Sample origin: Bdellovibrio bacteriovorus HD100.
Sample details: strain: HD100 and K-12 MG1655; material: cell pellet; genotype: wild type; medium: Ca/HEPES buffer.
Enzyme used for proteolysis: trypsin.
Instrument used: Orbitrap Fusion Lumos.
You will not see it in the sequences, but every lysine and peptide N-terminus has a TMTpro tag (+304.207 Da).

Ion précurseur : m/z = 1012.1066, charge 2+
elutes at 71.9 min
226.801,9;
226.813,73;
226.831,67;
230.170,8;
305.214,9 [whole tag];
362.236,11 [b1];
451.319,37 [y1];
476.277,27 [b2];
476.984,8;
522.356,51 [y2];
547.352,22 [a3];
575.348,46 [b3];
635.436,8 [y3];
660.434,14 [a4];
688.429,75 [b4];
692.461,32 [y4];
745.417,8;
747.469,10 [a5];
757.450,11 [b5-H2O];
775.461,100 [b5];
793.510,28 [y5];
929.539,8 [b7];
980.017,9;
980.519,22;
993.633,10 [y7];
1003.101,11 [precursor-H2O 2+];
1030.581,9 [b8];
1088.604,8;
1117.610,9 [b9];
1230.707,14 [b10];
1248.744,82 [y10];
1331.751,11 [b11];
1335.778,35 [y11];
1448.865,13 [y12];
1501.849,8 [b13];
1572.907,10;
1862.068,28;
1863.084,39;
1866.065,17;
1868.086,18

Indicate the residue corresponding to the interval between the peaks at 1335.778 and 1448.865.
gap=113.087; residue=leucine or isoleucine (L/I); residue mass=113.084

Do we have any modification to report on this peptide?
No modification to report.

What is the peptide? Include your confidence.
GNVLSPGTSLTGIAK (0.99)

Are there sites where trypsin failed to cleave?
None present.

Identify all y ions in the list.
y1, y2, y3, y4, y5, y7, y10, y11 and y12.